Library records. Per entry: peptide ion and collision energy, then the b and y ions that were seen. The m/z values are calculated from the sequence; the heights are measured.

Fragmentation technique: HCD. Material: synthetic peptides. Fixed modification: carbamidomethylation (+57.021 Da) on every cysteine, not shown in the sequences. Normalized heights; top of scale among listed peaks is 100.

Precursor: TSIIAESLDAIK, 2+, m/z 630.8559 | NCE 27
147.113	4	y1
189.087	13	b2
260.197	2	y2
302.171	29	b3
331.234	3	y3
415.255	10	b4
423.732	1	y8^2+
446.261	4	y4
480.274	3	y9^2+
486.292	3	b5
536.816	6	y10^2+
559.345	4	y5
580.332	1	y11^2+
615.335	1	b6
646.377	15	y6
702.367	1	b7
775.420	32	y7
815.451	1	b8
846.457	100	y8
930.478	1	b9
959.541	70	y9
1001.515	1	b10
1072.625	13	y10
1114.599	1	b11
1159.657	2	y11

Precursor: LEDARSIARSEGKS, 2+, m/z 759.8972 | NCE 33
234.145	1	y2
243.134	3	b2
291.166	3	y3
358.161	4	b3
506.780	4	b9^2+
507.241	2	y5
581.320	100	y11^2+
585.299	3	b5
614.818	12	b11^2+
638.834	22	y12^2+
643.328	3	b12^2+
672.331	1	b6
707.376	77	b13^2+
734.379	2	y7
847.463	1	y8
934.495	9	y9

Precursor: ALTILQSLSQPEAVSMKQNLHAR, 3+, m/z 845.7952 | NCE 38
175.119	70	y1
185.128	67	b2
246.156	18	y2
286.176	81	b3
383.215	20	y3
399.260	25	b4
610.342	22	y5
627.840	21	y11^2+
692.362	13	y12^2+
738.401	34	y6
740.888	45	y13^2+
866.495	22	y7
997.536	31	y8
1084.568	85	y9
1254.674	22	y11
1383.716	20	y12
1480.769	100	y13

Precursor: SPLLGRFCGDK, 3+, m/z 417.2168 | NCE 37
147.113	73	y1
185.092	56	b2
262.140	16	y2
298.176	13	b3
319.161	18	y3
420.195	37	y7^2+
476.737	100	y8^2+
479.192	13	y4
533.279	54	y9^2+
626.260	10	y5
782.361	3	y6
839.383	57	y7
952.467	39	y8
1065.551	4	y9

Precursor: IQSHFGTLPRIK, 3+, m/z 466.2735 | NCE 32
147.113	5	y1
233.624	1	b4^2+
242.150	11	b2
257.179	12	y4^2+
260.197	2	y2
313.721	2	y5^2+
329.182	2	b3
335.669	2	b6^2+
386.193	1	b7^2+
392.756	1	y7^2+
416.298	3	y3
466.290	4	y8^2+
513.351	100	y4
534.819	34	y9^2+
569.312	11	b10^2+
578.335	38	y10^2+
613.309	3	b5
625.854	4	b11^2+
626.435	14	y5
642.365	27	y11^2+
670.331	3	b6
727.482	13	y6
771.378	11	b7
784.504	63	y7
884.462	1	b8
931.572	58	y8
1068.631	4	y9

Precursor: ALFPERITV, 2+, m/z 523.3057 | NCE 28
118.086	2	y1
185.128	24	b2
219.134	3	y2
332.197	5	b3
357.711	33	y6^2+
431.245	30	y7^2+
488.319	2	y4
617.362	6	y5
714.414	100	y6
827.477	2	b7
861.483	28	y7
928.525	1	b8

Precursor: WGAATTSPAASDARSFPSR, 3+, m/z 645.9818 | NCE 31
175.119	9	y1
244.108	50	b2
315.145	46	b3
359.204	4	y3
386.182	8	b4
410.725	48	y7^2+
487.230	2	b5
506.272	3	y4
511.754	2	y9^2+
547.273	4	y10^2+
582.791	5	y11^2+
593.304	7	y5
631.318	99	y12^2+
674.834	78	y13^2+
725.358	98	y14^2+
775.882	100	y15^2+
789.371	1	b16^2+
811.400	89	y16^2+
820.442	10	y7
837.897	6	b17^2+
846.919	53	y17^2+
875.429	86	y18^2+
881.413	1	b18^2+

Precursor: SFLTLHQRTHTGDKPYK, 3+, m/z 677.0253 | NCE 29
147.113	67	y1
235.108	100	b2
407.229	65	y3
449.239	28	b4
535.324	49	y4
661.852	26	b11^2+
665.847	32	y11^2+
734.376	71	y12^2+
747.876	38	b13^2+
790.918	22	y13^2+
811.924	23	b14^2+
841.442	82	y14^2+
897.984	86	y15^2+
941.982	43	b16^2+

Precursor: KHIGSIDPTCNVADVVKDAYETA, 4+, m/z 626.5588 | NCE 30
127.087	2	b3^3+
191.103	100	y2
266.161	11	b2
376.208	33	b7^2+
379.245	14	b3
399.187	4	y7^2+
424.735	8	b8^2+
436.267	3	b4
441.556	4	b12^3+
475.259	15	b9^2+
555.274	26	b10^2+
555.769	15	y10^2+
612.296	73	b11^2+
636.383	12	b6
650.663	6	b18^3+
661.830	71	b12^2+
674.342	7	b19^3+
697.348	28	b13^2+
697.844	17	y13^2+
751.410	67	b7
754.862	35	b14^2+
797.368	5	y7
804.396	20	b15^2+
853.930	22	b16^2+
896.436	9	y8
949.510	8	b9
975.491	10	b18^2+
1011.010	28	b19^2+
1092.541	19	b20^2+
1109.541	6	b10
1157.063	7	b21^2+

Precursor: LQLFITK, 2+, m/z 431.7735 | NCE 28
147.113	9	y1
242.150	47	b2
248.160	24	y2
355.234	5	b3
361.245	11	y3
375.231	4	y6^2+
502.302	3	b4
508.313	21	y4
621.397	100	y5
749.456	34	y6

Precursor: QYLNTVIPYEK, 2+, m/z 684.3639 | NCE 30
147.113	8	y1
276.155	11	y2
292.129	14	b2
405.213	9	b3
439.219	4	y3
519.256	1	b4
536.271	100	y4
649.356	24	y5
719.372	1	b6
748.424	12	y6
849.472	12	y7
963.515	22	y8
1076.599	16	y9
1221.615	1	b10
1239.662	2	y10

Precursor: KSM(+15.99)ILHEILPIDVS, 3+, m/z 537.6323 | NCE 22
106.050	9	y1
205.118	6	y2
216.134	1	b2
320.145	1	y3
363.170	1	b3
363.702	1	b6^2+
428.223	1	b7^2+
476.254	1	b4
484.765	2	b8^2+
530.282	1	y5
541.307	16	b9^2+
589.338	1	b5
589.834	5	b10^2+
646.376	7	b11^2+
703.889	100	b12^2+
726.397	1	b6
753.423	12	b13^2+
855.439	1	b7
968.523	1	b8
1081.607	3	b9
1406.771	1	b12

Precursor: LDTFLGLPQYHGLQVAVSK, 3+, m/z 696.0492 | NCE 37
147.113	33	y1
229.118	56	b2
234.145	66	y2
330.166	32	b3
333.213	17	y3
404.250	19	y4
469.775	9	y9^2+
477.234	7	b4
551.306	10	y10^2+
663.862	100	y12^2+
720.404	6	y13^2+
748.915	14	y14^2+
801.483	25	y8
805.457	11	y15^2+
938.542	27	y9
1101.605	16	y10
1326.716	31	y12

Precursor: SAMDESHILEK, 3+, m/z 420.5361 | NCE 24
147.113	6	y1
159.076	23	b2
276.155	2	y2
290.117	1	b3
320.195	1	y5^2+
363.711	4	y6^2+
389.239	3	y3
428.232	5	y7^2+
485.746	28	y8^2+
502.324	2	y4
551.266	100	y9^2+
586.784	15	y10^2+
639.382	2	y5
726.414	4	y6
855.457	3	y7
970.484	4	y8